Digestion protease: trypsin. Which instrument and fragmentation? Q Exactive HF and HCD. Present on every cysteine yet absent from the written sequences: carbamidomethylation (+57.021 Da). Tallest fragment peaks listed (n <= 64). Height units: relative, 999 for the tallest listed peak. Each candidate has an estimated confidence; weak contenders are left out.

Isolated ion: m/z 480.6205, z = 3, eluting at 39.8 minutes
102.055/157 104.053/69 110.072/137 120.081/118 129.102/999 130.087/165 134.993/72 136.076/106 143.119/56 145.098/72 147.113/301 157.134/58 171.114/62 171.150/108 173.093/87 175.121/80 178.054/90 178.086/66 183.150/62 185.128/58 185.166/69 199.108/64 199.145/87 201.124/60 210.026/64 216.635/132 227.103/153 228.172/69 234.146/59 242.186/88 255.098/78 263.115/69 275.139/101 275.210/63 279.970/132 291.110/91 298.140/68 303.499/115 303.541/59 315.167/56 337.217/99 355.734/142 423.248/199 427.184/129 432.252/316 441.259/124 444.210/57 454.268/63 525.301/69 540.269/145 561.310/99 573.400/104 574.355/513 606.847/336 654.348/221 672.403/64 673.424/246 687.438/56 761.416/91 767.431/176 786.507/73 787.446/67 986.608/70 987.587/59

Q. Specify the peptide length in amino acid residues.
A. It has 13 residues.

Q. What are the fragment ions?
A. 102.055 is imm E; 129.102 is y1-H2O; 130.087 is y1-NH3; 147.113 is y1; 228.172 is b2; 275.210 is y2; 298.140 is int PEA; 337.217 is y6++; 427.184 is int PEAE; 454.268 is b4; 525.301 is b5; 540.269 is int PEAEL; 574.355 is y5; 606.847 is y11++; 654.348 is b6; 673.424 is y6; 767.431 is b7; 786.507 is y7; 986.608 is y9

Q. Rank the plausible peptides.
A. KVPEAELVGELKK (confidence 0.99)

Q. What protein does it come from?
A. 4-hydroxy-3-methylbut-2-en-1-yl diphosphate synthase (flavodoxin) (ispG, A0ABT6TG76, Cohnella hashimotonis), residues 333 to 345.